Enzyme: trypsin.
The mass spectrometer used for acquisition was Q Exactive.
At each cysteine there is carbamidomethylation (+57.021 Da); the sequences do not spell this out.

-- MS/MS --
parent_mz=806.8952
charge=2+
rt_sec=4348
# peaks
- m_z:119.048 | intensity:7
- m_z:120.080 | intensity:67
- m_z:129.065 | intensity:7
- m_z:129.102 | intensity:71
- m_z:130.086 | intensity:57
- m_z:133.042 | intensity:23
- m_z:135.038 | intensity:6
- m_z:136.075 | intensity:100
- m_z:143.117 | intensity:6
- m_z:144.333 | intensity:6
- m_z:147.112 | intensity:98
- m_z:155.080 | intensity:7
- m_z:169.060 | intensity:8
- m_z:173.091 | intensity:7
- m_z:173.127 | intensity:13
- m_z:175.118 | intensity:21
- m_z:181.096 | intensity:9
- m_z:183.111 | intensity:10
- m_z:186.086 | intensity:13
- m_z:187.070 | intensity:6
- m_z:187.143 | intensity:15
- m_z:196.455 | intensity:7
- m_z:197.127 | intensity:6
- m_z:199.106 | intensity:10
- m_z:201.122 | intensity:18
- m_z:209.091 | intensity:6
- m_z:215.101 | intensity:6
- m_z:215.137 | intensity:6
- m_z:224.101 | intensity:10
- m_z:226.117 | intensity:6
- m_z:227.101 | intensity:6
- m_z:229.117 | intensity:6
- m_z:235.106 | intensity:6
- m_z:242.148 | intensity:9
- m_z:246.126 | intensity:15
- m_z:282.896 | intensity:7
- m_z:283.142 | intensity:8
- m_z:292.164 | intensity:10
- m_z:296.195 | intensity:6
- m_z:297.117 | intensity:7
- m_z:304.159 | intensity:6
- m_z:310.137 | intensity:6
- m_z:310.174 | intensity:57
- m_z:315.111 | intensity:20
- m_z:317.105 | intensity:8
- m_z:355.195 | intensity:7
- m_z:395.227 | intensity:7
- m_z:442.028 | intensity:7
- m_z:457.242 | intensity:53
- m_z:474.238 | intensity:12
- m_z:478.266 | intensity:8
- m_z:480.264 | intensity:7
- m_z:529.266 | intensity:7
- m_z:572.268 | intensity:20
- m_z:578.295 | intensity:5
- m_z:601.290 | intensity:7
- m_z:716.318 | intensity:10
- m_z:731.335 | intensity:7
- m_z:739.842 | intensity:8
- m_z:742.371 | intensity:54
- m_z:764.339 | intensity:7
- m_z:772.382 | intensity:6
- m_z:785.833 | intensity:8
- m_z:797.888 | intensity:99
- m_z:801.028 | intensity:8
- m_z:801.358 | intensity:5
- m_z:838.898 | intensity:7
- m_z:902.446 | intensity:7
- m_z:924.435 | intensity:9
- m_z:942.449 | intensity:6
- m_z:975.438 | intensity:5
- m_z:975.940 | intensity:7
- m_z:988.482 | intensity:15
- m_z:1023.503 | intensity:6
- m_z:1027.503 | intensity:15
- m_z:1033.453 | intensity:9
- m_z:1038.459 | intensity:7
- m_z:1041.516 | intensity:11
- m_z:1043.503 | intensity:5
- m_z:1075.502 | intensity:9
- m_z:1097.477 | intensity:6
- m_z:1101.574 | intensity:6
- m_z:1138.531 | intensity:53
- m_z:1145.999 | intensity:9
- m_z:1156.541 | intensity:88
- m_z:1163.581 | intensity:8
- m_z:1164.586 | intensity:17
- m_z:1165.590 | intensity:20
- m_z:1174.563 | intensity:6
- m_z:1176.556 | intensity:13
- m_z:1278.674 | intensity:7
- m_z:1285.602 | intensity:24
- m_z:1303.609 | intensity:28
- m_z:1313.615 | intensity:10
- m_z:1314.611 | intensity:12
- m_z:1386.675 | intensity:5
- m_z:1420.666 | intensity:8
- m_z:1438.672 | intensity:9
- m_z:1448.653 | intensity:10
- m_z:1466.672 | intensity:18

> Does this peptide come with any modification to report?
No, nothing to report.

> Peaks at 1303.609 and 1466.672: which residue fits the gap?
Observed difference: 163.063. Matching residue: tyrosine (Y). Residue mass: 163.063.

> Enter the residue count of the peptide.
Residues: 13.

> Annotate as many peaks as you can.
| m/z | ion |
|---|---|
| 147.112 | y1+ |
| 310.174 | y2+ |
| 457.242 | y3+ |
| 572.268 | y4+ |
| 772.382 | y6+ |
| 529.266 | y8++ |
| 1386.675 | y11+ |
| 742.371 | y12++ |
| 227.101 | b2+ |
| 942.449 | b8+ |
| 1041.516 | b9+ |
| 1156.541 | b10+ |
| 1303.609 | b11+ |
| 1466.672 | b12+ |
| 129.102 | y1-H2O+ |
| 130.086 | y1-NH3+ |
| 292.164 | y2-H2O+ |
| 209.091 | b2-H2O+ |
| 310.137 | b3-H2O+ |
| 924.435 | b8-H2O+ |
| 1023.503 | b9-H2O+ |
| 1138.531 | b10-H2O+ |
| 1285.602 | b11-H2O+ |
| 1448.653 | b12-H2O+ |
| 199.106 | a2+ |
| 1438.672 | a12+ |
| 797.888 | parent-H2O++ |
| 173.127 | int(TV-CO) |
| 183.111 | int(TV-H2O) |
| 187.143 | int(TL-CO) |
| 197.127 | int(TL-H2O) |
| 201.122 | int(TV) |
| 215.101 | int(VD) |
| 215.137 | int(TL) |
| 229.117 | int(LD) |
| 120.080 | immonium F |
| 136.075 | immonium Y |

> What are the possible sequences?
EPTLDRETVDFYK [secure]

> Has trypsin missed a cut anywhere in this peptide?
Cleavage did not occur after R6; the total is 1.

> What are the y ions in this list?
y1, y2, y3, y4, y6, y8, y11 and y12.